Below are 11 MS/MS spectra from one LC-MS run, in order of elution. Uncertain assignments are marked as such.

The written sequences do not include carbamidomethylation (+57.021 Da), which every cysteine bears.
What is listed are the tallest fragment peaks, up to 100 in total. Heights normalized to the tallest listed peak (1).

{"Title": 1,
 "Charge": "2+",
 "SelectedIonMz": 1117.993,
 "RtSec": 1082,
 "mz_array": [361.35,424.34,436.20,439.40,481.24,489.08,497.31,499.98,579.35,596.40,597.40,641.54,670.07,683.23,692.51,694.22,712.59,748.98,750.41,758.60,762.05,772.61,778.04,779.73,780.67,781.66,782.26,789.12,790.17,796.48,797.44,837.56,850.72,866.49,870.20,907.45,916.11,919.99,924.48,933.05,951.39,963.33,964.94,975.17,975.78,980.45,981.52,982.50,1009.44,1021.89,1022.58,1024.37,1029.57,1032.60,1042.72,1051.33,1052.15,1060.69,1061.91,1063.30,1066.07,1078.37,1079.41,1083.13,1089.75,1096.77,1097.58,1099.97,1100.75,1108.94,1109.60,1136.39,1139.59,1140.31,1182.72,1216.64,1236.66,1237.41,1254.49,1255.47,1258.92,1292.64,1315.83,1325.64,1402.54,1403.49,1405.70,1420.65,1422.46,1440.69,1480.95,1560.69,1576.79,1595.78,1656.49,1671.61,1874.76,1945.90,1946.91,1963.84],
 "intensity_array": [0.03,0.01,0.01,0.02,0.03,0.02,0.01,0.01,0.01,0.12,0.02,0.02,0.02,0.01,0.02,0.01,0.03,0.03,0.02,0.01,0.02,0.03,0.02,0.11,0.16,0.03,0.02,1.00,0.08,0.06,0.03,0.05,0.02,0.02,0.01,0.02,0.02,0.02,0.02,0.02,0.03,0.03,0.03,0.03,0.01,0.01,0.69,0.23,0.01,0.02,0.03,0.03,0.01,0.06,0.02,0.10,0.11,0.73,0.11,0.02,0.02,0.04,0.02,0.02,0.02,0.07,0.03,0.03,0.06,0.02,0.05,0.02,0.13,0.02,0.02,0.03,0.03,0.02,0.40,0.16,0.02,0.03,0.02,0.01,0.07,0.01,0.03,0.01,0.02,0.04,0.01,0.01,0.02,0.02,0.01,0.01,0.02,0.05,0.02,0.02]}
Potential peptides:
- DGNP[Oxidation]GSDGPP[Oxidation]GRDGQP[Oxidation]GHKGER [0.65]
Interpreted peaks:
361.35: y3 +GER
981.52: y9
1096.77: y10 +D
789.12: y15++
975.17: y19++
1060.69: y21++ +GN
1139.59: b12
1254.49: b13 +D
1292.64: y12-NH3
1405.70: y13-NH3
837.56: y16-H2O++
1236.66: b13-H2O
1237.41: b13-NH3
982.50: y9 iso1
1097.58: y10 iso1
1255.47: b13 iso1

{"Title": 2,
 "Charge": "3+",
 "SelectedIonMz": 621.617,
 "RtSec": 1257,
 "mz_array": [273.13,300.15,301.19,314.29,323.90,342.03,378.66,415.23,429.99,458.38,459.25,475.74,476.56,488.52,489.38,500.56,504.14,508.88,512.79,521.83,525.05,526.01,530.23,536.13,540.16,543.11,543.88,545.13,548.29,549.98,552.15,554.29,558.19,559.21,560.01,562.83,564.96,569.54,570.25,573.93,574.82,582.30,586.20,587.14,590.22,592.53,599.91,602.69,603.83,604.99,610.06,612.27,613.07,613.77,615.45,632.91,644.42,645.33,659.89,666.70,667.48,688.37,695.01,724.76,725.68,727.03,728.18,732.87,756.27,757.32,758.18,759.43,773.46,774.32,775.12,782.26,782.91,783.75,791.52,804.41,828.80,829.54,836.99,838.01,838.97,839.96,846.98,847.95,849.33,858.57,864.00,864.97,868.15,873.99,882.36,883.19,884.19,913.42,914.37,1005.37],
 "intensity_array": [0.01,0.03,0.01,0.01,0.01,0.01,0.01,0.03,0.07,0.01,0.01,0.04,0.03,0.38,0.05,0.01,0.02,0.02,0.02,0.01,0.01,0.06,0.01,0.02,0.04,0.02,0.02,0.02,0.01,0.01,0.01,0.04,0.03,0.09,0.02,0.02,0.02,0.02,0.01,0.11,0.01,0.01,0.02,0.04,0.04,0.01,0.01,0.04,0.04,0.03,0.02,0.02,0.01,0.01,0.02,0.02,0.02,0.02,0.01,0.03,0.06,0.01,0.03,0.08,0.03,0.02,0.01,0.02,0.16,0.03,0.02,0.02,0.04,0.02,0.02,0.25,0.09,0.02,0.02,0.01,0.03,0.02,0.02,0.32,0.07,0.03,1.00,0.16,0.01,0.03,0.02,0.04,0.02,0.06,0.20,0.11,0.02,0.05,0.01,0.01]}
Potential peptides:
- GEP[Oxidation]GVRGEDGHP[Oxidation]GQEGPR [0.30]
Interpreted peaks:
586.20: y5
756.27: y7 +P[Oxidation]G
475.74: y9++ +GH
782.26: y15++
300.15: b3 +GEP[Oxidation]
913.42: b9
757.32: y7 iso1
914.37: b9 iso1

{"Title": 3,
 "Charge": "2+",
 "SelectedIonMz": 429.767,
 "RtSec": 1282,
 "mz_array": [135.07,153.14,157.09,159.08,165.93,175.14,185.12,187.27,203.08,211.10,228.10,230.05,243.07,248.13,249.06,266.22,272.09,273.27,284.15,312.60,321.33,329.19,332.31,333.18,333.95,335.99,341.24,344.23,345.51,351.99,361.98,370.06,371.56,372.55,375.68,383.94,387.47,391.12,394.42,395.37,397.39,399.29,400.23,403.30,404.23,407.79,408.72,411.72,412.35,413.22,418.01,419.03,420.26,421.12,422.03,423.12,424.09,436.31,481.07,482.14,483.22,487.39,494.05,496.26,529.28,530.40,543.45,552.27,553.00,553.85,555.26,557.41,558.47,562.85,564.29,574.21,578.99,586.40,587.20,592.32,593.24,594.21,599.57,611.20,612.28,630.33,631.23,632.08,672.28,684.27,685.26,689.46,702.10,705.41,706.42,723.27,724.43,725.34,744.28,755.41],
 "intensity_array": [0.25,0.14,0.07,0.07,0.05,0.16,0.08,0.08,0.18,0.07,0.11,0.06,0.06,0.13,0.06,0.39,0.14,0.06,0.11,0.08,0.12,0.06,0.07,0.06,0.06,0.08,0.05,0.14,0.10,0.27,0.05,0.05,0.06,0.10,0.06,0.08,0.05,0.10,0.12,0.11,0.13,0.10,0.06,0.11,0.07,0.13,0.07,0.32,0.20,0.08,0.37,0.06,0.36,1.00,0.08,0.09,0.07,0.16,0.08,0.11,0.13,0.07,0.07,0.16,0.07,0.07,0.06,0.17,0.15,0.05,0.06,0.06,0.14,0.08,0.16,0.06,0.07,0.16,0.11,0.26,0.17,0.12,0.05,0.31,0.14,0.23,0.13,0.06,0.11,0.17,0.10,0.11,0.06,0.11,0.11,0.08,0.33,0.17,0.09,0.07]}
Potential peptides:
- K[Label:13C(6)]LQAQMK[Label:13C(6)] [0.99]
Interpreted peaks:
153.14: y1 +K[Label:13C(6)]
284.15: y2 +M
412.35: y3 +Q
483.22: y4 +A
611.20: y5 +Q
724.43: y6 +L
248.13: b2 +K[Label:13C(6)]L
706.42: b6
135.07: y1-H2O
266.22: y2-H2O
557.41: b5-H2O
689.46: b6-NH3
421.12: precursor-H2O++
413.22: y3 iso1
612.28: y5 iso1
725.34: y6 iso1

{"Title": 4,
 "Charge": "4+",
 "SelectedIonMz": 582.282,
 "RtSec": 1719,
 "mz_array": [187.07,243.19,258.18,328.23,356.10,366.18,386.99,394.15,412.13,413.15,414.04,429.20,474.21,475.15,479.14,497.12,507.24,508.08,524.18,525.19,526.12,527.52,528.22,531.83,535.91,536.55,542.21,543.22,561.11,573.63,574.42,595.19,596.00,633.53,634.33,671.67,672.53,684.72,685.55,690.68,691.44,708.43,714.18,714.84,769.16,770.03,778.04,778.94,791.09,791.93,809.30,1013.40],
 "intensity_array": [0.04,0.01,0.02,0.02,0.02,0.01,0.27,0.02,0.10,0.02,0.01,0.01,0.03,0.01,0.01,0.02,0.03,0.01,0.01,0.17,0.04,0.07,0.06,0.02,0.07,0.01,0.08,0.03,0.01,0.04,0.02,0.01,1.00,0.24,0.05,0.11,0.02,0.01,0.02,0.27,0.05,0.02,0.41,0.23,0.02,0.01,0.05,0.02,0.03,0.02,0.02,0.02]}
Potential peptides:
- GEAGNIGFP[Oxidation]GPKGPSGDP[Oxidation]GKP[Oxidation]GER [0.35]
Interpreted peaks:
474.21: y4
386.99: y7++ +P[Oxidation]GK
791.09: y16++
596.00: y18+++ +GF
633.53: y19+++ +I
671.67: y20+++ +N
690.68: y21+++ +G
714.18: y22+++ +A
187.07: b2 +GE
258.18: b3 +A
542.21: b6 +GNI
778.04: b17++
412.13: b5-NH3
525.19: b6-NH3
413.15: b5-NH3 iso1
475.15: y4 iso1
526.12: b6-NH3 iso1
543.22: b6 iso1

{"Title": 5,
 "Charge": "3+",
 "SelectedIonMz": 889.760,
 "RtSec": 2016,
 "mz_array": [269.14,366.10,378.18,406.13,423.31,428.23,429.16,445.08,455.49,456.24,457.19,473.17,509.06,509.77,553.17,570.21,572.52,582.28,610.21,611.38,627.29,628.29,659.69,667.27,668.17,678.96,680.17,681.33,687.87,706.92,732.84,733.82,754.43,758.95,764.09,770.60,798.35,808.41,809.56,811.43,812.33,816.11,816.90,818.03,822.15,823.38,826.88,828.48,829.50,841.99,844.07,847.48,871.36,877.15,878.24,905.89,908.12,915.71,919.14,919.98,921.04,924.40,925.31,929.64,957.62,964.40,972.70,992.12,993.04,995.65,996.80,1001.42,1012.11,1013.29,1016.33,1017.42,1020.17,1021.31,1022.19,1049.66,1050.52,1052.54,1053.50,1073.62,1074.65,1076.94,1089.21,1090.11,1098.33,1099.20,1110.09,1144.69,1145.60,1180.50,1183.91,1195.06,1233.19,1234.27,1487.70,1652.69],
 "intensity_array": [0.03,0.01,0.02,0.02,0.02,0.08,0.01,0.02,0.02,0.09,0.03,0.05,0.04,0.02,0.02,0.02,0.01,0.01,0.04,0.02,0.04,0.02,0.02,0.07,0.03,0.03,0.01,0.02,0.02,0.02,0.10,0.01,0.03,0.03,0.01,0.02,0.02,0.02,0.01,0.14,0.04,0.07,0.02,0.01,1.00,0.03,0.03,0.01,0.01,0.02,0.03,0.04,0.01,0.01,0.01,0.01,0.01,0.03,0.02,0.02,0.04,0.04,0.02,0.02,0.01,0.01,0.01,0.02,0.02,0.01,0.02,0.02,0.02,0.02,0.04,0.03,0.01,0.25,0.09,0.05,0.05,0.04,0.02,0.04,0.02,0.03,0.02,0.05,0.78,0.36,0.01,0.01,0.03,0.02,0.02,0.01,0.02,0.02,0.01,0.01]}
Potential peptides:
- GFPGNPGPP[Oxidation]GSP[Oxidation]GAAGHQGAIGSP[Oxidation]GPAGPR [0.65]
Interpreted peaks:
754.43: y8
811.43: y9 +G
924.40: y10 +I
1052.54: y12 +GA
687.87: y15++ +GHQ
758.95: y17++ +AA
844.07: y19++ +P[Oxidation]G
1021.31: y23++
1049.66: y24++ +G
1098.33: y25++ +P
732.84: y25+++
822.15: y28+++ +PGN
473.17: b5
627.29: b7 +PG
678.96: y15-H2O++
456.24: b5-NH3
610.21: b7-NH3
992.12: b23-H2O++
1076.94: b25-H2O++
457.19: b5-NH3 iso1
611.38: b7-NH3 iso1
812.33: y9 iso1
925.31: y10 iso1
1053.50: y12 iso1

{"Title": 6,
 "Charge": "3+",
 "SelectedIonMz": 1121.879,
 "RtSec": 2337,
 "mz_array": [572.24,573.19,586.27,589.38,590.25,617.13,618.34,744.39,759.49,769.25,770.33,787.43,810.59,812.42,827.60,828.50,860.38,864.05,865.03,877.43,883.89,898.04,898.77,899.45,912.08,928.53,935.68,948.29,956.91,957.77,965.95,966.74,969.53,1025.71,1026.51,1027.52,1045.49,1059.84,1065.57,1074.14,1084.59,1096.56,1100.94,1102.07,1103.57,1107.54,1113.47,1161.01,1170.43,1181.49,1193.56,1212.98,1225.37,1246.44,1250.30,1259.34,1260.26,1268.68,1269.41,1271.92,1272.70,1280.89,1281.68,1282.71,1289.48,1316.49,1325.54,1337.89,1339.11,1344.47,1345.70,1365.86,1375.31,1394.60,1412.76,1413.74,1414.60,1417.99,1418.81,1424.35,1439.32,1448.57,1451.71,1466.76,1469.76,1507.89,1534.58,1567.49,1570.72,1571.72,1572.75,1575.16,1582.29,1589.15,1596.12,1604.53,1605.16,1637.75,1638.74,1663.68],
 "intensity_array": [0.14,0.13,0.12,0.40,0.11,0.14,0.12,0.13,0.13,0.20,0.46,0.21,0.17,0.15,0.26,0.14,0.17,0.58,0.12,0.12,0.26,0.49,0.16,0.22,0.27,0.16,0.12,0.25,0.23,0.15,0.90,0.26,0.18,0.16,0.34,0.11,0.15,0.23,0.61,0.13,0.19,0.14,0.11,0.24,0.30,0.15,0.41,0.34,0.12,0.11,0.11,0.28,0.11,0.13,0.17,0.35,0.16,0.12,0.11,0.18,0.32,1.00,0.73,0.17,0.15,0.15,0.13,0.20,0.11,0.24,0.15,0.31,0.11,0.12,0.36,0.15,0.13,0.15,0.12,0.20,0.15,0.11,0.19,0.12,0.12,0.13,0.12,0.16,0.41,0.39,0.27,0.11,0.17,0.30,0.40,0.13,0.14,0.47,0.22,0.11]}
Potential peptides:
- GLP[Oxidation]GEFGLP[Oxidation]GPAGP[Oxidation]RGERGTP[Oxidation]GESGAAGPSGPIGSR [0.20]
- GLP[Oxidation]GEFGLP[Oxidation]GP[Oxidation]AGPRGERGTP[Oxidation]GESGAAGPSGPIGSR [0.15]
These differ only in where the modification sits.
Interpreted peaks for the first candidate:
586.27: y6
770.33: y8 +PS
827.60: y9 +G
969.53: y11 +AA
1026.51: y12 +G
1113.47: y13 +S
1412.76: y16 +P[Oxidation]GE
1570.72: y18 +GT
864.05: y19++ +R
928.53: y20++ +E
956.91: y21++ +G
1065.57: y34+++
617.13: b6
787.43: b8 +GL
1451.71: b15
1637.75: b17 +GE
1269.41: b27++
1466.76: b32++
1394.60: y16-H2O
769.25: b8-H2O
1107.54: b12-H2O
828.50: y9 iso1
1027.52: y12 iso1
1413.74: y16 iso1
1571.72: y18 iso1
1638.74: b17 iso1

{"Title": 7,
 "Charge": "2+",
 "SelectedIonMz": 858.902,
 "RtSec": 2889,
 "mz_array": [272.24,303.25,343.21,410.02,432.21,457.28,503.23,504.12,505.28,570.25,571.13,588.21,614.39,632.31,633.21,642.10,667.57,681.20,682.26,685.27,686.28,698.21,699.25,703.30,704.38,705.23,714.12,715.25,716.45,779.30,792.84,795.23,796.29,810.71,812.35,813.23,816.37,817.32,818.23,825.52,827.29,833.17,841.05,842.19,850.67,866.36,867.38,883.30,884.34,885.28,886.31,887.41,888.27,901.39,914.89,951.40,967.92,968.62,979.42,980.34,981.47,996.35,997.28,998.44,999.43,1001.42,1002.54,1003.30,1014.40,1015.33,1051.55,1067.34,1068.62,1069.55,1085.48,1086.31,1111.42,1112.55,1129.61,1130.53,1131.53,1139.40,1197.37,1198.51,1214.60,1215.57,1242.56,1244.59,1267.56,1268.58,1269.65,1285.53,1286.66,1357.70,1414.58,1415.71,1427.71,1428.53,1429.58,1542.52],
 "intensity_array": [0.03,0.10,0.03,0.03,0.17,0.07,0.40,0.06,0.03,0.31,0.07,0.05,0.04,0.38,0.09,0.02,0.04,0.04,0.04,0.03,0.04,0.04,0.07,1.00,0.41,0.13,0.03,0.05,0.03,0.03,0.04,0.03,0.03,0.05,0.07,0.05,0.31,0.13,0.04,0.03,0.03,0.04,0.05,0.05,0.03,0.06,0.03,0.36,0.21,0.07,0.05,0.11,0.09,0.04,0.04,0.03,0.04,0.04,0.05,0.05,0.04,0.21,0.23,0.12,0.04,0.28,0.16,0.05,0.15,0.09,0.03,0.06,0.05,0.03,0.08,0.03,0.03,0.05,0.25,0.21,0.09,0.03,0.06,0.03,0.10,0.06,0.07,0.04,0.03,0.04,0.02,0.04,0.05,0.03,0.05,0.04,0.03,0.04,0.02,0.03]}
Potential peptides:
- QCAN[Deamidated]LQNAIAEAEQR [0.85]
- Q[Deamidated]CANLQNAIAEAEQR [0.15]
These differ only in where the modification sits.
Interpreted peaks for the first candidate:
303.25: y2 +QR
432.21: y3 +E
503.23: y4 +A
632.31: y5 +E
703.30: y6 +A
816.37: y7 +I
887.41: y8 +A
1001.42: y9 +N
1129.61: y10 +Q
1242.56: y11 +L
1357.70: y12 +N[Deamidated]
588.21: b5
901.39: b8 +QNA
1014.40: b9 +I
1085.48: b10 +A
1214.60: b11 +E
1285.53: b12 +A
1414.58: b13 +E
685.27: y6-H2O
686.28: y6-NH3
1112.55: y10-NH3
343.21: b3-NH3
570.25: b5-H2O
698.21: b6-H2O
699.25: b6-NH3
812.35: b7-H2O
883.30: b8-H2O
996.35: b9-H2O
1267.56: b12-H2O
1268.58: b12-NH3
504.12: y4 iso1
633.21: y5 iso1
704.38: y6 iso1
817.32: y7 iso1
1002.54: y9 iso1
1015.33: b9 iso1
1086.31: b10 iso1
1130.53: y10 iso1
1215.57: b11 iso1
1269.65: b12-NH3 iso1
1415.71: b13 iso1

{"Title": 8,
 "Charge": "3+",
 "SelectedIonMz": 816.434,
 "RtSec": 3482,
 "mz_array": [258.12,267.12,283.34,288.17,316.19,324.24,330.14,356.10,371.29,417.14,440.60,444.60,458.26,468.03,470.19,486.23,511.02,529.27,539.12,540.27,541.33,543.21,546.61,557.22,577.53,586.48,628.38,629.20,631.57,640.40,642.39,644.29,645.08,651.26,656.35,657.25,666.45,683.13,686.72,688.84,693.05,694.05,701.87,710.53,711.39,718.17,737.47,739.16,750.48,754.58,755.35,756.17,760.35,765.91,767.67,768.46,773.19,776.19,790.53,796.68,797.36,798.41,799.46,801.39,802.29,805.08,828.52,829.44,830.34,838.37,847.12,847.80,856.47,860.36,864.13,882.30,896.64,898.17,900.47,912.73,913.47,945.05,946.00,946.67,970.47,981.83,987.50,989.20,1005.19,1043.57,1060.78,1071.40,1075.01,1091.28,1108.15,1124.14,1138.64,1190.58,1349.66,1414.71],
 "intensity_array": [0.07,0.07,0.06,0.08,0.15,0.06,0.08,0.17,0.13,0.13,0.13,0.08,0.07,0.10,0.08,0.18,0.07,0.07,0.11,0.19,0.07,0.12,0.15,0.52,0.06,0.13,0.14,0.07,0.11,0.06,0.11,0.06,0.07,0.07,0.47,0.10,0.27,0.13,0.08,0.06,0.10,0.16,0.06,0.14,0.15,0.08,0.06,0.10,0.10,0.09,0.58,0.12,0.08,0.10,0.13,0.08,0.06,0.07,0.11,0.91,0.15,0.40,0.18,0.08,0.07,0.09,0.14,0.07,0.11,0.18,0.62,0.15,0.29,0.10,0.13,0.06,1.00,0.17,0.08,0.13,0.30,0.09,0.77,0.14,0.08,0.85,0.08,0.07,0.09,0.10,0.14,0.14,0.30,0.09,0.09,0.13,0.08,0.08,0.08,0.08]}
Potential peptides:
- LGEWAVVTGGTDGIGK[Label:13C(6)]AYAEELAK[Label:13C(6)] [0.99]
Interpreted peaks:
666.45: y6
900.47: y8 +AY
631.57: y12++
688.84: y13++ +D
796.68: y16++ +GGT
847.12: y17++ +T
896.64: y18++ +V
946.00: y19++ +V
981.83: y20++ +A
486.23: b4
557.22: b5 +A
656.35: b6 +V
755.35: b7 +V
856.47: b8 +T
913.47: b9 +G
970.47: b10 +G
1071.40: b11 +T
737.47: b7-H2O
458.26: a4
529.27: a5
628.38: a6
1043.57: a11
657.25: b6 iso1
756.17: b7 iso1

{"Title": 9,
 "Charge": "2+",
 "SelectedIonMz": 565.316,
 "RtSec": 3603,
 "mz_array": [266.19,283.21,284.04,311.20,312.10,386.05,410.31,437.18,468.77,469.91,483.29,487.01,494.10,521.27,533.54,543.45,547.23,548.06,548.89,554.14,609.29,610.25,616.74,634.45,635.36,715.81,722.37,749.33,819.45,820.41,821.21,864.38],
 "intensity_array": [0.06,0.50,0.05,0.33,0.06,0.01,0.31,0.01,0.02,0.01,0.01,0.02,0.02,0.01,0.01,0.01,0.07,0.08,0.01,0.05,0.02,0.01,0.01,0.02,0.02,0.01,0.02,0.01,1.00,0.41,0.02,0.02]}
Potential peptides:
- YFPIIDDLK[Label:13C(6)] [0.99]
Interpreted peaks:
266.19: y2 +LK[Label:13C(6)]
722.37: y6
819.45: y7 +P
410.31: y7++
311.20: b2 +YF
521.27: b4 +PI
749.33: b6 +ID
864.38: b7 +D
283.21: a2
820.41: y7 iso1

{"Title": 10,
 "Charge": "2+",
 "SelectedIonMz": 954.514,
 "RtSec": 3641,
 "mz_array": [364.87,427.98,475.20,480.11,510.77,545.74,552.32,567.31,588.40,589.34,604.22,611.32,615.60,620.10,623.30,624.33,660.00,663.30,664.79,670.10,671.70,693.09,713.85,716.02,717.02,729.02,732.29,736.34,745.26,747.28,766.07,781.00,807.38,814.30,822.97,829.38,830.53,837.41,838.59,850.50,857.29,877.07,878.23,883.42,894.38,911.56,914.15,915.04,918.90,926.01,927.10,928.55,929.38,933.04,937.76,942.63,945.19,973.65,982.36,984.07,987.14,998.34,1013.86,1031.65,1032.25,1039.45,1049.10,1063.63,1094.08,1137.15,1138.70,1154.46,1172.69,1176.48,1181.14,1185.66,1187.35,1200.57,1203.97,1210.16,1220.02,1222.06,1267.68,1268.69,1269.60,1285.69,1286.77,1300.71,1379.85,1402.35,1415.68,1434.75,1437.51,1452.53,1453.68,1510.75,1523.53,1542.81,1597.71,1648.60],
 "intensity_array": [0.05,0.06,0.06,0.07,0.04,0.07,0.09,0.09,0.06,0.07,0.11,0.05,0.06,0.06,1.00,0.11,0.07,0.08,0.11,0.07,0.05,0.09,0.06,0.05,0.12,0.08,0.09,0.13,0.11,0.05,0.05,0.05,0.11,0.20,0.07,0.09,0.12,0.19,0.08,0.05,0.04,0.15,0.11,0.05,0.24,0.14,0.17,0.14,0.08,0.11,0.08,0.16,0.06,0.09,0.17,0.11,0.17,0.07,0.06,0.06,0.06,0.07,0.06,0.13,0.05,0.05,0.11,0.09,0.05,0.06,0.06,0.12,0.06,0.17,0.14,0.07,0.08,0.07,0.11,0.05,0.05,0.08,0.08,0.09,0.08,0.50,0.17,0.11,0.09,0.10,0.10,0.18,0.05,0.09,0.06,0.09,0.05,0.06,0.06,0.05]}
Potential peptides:
- VQLNLM[Oxidation]DLASAIPASQSK[Label:13C(6)] [0.90]
Interpreted peaks:
623.30: y6
736.34: y7 +I
807.38: y8 +A
894.38: y9 +S
830.53: b7
1172.69: b11
1285.69: b12 +I
1154.46: b11-H2O
1267.68: b12-H2O
1268.69: b12-NH3
624.33: y6 iso1
1269.60: b12-NH3 iso1
1286.77: b12 iso1

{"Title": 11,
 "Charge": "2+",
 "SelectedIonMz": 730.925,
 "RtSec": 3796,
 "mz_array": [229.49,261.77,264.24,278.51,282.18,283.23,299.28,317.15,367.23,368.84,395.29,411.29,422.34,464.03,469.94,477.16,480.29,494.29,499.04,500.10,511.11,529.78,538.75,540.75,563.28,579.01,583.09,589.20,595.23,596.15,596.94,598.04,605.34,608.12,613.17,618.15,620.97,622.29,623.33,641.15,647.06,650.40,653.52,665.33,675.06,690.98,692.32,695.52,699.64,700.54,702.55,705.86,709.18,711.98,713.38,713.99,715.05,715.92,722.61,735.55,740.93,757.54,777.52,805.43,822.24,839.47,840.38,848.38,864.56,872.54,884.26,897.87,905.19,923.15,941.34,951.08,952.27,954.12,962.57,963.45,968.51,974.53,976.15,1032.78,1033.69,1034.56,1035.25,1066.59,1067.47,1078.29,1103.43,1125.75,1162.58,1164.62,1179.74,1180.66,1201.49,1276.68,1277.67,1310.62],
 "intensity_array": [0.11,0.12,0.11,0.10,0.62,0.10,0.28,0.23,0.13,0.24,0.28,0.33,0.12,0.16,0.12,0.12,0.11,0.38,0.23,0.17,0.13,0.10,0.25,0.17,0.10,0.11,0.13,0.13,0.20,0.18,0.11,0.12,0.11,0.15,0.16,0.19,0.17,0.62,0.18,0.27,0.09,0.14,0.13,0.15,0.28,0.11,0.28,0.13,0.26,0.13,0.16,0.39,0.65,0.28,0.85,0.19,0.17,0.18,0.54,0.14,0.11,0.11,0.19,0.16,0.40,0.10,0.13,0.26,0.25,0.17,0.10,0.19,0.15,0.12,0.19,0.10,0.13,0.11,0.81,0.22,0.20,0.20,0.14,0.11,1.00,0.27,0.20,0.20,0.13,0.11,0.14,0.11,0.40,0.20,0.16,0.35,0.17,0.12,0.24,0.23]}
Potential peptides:
- GQLEANLLQVLEK[Label:13C(6)] [0.99]
Interpreted peaks:
282.18: y2 +EK[Label:13C(6)]
395.29: y3 +L
494.29: y4 +V
622.29: y5 +Q
735.55: y6 +L
848.38: y7 +L
962.57: y8 +N
1033.69: y9 +A
1162.58: y10 +E
702.55: y12++ +QL
299.28: b3 +GQL
499.04: b5 +EA
613.17: b6 +N
839.47: b8 +LL
1066.59: b10 +QV
1179.74: b11 +L
605.34: y5-NH3
411.29: b4-NH3
595.23: b6-H2O
623.33: y5 iso1
963.45: y8 iso1
1034.56: y9 iso1
1067.47: b10 iso1

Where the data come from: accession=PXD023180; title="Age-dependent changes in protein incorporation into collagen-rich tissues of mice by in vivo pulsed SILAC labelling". Sample species: Mus musculus. Experimental condition: treatment: pulsed SILAC heavy lysine diet. Cleavage enzyme: trypsin. Fragmentation type: CID. MS2 resolution: low (0.5 m/z tolerance).